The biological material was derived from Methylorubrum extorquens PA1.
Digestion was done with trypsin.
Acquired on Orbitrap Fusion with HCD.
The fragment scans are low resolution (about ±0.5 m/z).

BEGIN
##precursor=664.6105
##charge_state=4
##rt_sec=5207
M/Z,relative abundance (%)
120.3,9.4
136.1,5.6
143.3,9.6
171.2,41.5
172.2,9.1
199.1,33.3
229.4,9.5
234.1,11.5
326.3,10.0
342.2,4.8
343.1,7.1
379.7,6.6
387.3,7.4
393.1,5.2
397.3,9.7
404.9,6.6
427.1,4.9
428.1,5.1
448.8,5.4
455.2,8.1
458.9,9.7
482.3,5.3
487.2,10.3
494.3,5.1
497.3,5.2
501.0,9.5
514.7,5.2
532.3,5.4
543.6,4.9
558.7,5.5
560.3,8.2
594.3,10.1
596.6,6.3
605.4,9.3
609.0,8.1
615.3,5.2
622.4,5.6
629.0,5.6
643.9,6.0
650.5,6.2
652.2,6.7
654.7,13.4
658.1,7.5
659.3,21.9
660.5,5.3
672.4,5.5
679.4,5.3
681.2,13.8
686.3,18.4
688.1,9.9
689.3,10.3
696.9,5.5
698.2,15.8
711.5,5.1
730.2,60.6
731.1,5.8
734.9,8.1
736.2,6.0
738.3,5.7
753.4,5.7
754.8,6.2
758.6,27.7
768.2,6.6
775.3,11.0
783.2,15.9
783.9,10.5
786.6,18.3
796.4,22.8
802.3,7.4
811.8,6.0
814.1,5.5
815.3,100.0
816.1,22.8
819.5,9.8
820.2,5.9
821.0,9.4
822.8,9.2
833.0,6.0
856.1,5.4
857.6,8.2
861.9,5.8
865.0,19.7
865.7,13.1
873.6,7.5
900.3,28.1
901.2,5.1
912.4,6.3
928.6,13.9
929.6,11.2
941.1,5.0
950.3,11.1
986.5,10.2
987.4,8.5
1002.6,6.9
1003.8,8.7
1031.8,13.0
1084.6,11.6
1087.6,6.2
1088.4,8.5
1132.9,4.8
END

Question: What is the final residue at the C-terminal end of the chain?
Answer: Lysine, written K.

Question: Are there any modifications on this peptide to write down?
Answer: Yes, namely oxidation on M22.

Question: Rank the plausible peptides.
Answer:
  VVAPDLYVAVGISGAIQHLAGM[+15.9949]KDSK | 0.99

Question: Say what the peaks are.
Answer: 136.1 immonium Y, 171.2 a2, 199.1 b2, 234.1 y2, 482.3 b5, 487.2 y14+++, 681.2 y6, 686.3 y13++, 730.2 y14++, 786.6 y15++, 815.3 y16++, 857.6 b8, 865.0 y17++, 900.3 y18++, 928.6 b9, 1002.6 y9, 1084.6 b11, 1087.6 y21++

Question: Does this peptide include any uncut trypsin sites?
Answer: Missed sites: 1, after K23.

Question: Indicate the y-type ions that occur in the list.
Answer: y2, y6, y9, y13, y14, y15, y16, y17, y18 and y21.

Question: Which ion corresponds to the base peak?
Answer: Peak at m/z 815.3, assigned y16++: the last 16 residues (GISGAIQHLAGMKDSK), charge 2+.